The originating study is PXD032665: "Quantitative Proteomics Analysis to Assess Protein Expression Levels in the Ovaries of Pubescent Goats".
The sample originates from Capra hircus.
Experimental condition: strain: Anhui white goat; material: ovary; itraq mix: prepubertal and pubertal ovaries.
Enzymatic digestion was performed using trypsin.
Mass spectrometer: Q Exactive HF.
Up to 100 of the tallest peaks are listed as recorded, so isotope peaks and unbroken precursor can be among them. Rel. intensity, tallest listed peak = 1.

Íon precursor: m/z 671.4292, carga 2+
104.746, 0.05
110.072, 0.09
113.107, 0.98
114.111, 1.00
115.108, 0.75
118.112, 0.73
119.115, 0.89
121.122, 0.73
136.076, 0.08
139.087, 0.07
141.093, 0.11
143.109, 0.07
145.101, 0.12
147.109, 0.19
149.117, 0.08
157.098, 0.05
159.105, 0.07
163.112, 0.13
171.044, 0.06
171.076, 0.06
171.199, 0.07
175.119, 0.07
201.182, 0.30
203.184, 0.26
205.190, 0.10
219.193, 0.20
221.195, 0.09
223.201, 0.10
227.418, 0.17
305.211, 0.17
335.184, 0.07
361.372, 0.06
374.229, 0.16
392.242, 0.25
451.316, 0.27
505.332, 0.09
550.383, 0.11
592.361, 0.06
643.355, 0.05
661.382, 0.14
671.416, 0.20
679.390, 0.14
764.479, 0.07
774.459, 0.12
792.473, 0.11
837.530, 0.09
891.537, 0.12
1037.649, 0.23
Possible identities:
1. [iTRAQ8plex]-SISSLVK[iTRAQ8plex]: 0.90
2. [iTRAQ8plex]-SLSSLVK[iTRAQ8plex]: 0.10
Calculated monoisotopic mass: 1340.8489 Da; Mass error: -3.7 ppm; Bond coverage: 6 of 6
Assigned peaks (top candidate):
451.32 → y1+
550.38 → y2+
837.53 → y5+
392.24 → b1+
505.33 → b2+
592.36 → b3+
679.39 → b4+
792.47 → b5+
891.54 → b6+
661.38 → b4-H2O+
774.46 → b5-H2O+
764.48 → a5+
305.21 → intact tag
113.11 → reporter ion
114.11 → reporter ion
115.11 → reporter ion
118.11 → reporter ion
119.12 → reporter ion
121.12 → reporter ion